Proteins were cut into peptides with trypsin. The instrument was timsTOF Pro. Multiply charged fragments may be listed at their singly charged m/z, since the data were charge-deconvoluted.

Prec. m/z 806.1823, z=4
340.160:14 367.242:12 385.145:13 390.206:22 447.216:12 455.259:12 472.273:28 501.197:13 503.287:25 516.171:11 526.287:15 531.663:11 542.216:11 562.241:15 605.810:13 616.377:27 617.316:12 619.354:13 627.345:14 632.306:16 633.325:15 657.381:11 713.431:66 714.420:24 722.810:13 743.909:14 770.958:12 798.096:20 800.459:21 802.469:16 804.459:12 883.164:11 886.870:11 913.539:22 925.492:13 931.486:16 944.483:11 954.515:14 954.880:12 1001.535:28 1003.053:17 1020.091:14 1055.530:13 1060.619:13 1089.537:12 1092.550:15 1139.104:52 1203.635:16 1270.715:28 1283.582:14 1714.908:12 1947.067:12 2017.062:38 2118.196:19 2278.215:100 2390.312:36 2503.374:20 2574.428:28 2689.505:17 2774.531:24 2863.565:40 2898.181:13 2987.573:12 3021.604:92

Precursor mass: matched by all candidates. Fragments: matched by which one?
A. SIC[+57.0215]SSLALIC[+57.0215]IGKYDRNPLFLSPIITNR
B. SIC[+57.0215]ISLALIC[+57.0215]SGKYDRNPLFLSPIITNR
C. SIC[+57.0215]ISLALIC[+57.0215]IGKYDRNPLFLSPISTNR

The answer is A.

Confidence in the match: almost certain, 99%
Annotated peaks:
390.206 → y3
503.287 → y4
616.377 → y5
713.431 → y6
770.958 → y13^2
800.459 → y7
913.539 → y8
954.515 → y25^3
1060.619 → y9
1139.104 → y19^2
1947.067 → y16
2390.312 → y20
2503.374 → y21
2574.428 → y22
2774.531 → y24
3021.604 → y26